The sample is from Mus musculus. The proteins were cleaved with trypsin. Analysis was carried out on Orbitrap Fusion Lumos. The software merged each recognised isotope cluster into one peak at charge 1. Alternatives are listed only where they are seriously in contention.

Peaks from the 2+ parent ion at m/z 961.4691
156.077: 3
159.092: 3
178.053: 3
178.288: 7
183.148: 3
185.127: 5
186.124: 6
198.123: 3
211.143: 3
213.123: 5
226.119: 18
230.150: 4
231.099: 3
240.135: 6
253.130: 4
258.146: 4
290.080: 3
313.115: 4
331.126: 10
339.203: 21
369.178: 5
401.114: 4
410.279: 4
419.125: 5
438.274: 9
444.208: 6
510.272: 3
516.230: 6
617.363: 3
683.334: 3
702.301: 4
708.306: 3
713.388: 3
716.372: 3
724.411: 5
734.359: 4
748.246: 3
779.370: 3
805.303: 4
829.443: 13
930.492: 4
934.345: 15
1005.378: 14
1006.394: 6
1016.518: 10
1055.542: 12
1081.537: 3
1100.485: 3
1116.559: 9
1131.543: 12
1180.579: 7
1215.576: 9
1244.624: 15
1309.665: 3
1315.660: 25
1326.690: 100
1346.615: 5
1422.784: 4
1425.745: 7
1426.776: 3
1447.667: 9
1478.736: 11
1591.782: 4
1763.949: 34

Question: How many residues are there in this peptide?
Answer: 16 residues in total.

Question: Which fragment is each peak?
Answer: y1 +H = 156.077; y2 +P = 253.130; y4 +TR = 510.272; y6 +TL = 724.411; y8 +YE = 1016.518; y9 +D = 1131.543; y10 +L = 1244.624; y11 +A = 1315.660; y12 +Y = 1478.736; b3 +DSQ = 331.126; b4 +L = 444.208; b3-H2O = 313.115

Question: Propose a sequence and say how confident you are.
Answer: DSQLYALDYETLTRPH
Assignment confidence: very high, 99%